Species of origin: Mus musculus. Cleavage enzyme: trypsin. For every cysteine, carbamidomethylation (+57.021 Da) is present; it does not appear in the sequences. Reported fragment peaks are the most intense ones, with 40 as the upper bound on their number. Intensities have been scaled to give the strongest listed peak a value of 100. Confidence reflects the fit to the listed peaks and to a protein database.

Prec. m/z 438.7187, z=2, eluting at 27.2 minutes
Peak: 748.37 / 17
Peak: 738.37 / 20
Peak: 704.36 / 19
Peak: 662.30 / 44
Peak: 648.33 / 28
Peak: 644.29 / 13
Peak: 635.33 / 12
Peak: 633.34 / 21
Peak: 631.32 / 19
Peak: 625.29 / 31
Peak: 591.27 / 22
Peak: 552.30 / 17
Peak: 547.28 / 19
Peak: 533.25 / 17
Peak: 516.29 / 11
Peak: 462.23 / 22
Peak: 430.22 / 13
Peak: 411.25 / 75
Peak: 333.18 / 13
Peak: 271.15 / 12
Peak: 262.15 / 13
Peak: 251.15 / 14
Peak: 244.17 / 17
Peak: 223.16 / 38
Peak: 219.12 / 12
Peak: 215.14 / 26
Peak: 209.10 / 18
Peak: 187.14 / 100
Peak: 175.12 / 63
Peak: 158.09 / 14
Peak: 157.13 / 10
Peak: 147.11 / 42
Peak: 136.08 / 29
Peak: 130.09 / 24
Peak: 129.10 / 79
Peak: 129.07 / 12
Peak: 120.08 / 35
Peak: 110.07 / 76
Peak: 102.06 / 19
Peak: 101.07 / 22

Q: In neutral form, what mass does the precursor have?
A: It comes to 875.423 Da, via (m/z − 1.00728) × 2.

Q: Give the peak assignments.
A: y1 +K 147.11, y3 +AD 333.18, y5 +AE 533.25, y6 +E 662.30, b2 +TL 215.14, y1-18 129.10, y1-17 130.09, y6-18 644.29, a2 187.14, immonium E 102.06

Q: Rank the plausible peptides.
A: TLEAEADK
Confidence in the match: 0.99
Could also be: none in contention

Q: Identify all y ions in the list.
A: y1, y3, y5 and y6.